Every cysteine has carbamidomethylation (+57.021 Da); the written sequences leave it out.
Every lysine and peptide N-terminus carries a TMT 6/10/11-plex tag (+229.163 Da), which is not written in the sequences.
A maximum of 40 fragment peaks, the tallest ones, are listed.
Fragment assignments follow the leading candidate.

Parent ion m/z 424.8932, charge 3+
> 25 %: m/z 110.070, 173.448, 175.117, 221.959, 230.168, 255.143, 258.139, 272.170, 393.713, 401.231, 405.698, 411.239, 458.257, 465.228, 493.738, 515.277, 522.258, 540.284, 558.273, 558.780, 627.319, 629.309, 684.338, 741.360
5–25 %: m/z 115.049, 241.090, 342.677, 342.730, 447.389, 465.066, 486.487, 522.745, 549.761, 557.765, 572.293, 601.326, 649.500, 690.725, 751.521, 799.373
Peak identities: 175.117 (y1 +R), 272.170 (y2 +P), 465.228 (y10++), 493.738 (y11++ +G), 401.231 (b3 +GGG), 458.257 (b4 +G), 515.277 (b5 +G), 572.293 (b6 +G), 629.309 (b7 +G), 255.143 (y2-NH3), 411.239 (y3-NH3), 540.284 (y4-NH3), 627.319 (y5-NH3), 684.338 (y6-NH3), 342.677 (y6-NH3++), 741.360 (y7-NH3), 115.049 (int. GG), 230.168 (tag ion)
Suggested sequence: GGGGGGGSERPR - 0.99
Modified residues: only the fixed ones
Formula: C47[13C]4H86N19[15N]O18
Intensity explained: 51%
Backbone bonds with an ion: 9 of 11
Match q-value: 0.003
Measured neutral mass: 1271.658 Da
Residues the ladder does not order: S8-R10

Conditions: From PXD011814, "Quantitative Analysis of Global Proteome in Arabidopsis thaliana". The specimen is from Arabidopsis thaliana. Recorded for this sample: material: seedling. enzyme=trypsin. Fragmentation by HCD; spectra measured on Q Exactive.